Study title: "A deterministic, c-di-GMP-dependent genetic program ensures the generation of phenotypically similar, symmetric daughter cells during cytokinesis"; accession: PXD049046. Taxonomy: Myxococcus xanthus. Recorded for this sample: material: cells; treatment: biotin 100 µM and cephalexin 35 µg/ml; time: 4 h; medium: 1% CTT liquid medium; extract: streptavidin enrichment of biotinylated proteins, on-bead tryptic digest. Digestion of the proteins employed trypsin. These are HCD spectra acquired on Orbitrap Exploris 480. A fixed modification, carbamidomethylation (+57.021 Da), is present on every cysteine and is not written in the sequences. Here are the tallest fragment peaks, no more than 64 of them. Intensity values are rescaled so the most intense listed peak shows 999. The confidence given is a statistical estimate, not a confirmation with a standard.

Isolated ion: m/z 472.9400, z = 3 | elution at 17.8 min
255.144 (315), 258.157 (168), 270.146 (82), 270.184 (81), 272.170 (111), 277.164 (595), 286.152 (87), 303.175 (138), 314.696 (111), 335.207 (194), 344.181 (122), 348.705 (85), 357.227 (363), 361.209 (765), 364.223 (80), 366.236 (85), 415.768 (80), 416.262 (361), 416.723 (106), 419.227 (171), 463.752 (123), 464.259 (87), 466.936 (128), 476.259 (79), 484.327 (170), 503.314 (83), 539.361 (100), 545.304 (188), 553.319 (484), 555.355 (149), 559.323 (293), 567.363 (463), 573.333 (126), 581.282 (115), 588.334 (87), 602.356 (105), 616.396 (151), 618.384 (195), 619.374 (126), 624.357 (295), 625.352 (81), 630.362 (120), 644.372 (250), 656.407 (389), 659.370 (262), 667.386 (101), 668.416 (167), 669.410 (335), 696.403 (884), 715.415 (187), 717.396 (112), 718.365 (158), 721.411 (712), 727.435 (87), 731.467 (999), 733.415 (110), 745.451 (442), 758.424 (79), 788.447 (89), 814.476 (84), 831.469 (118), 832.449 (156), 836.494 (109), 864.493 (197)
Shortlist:
1. SRLPLEPAHIQR | secure
PTMs: none; Chemical formula: C62H105N21O17; Precursor error: -1.1 ppm; Share of listed intensity explained: 43%; Bonds covered: 7 of 11; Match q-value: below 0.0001; Source protein: TIGR02270 family protein (MXAN_7137, Q1CWH3); Residues: 185-196; Observed mass: 1415.798 Da
Ions assigned:
303.175  y2
416.262  y3
553.319  y4
277.164  y4++
624.357  y5
721.411  y6
361.209  y6++
357.227  b3
567.363  b5
696.403  b6
348.705  b6++
864.493  b8
286.152  y2-NH3
832.449  y7-H2O
416.723  y7-H2O++
836.494  a8
466.936  precursor-H2O+++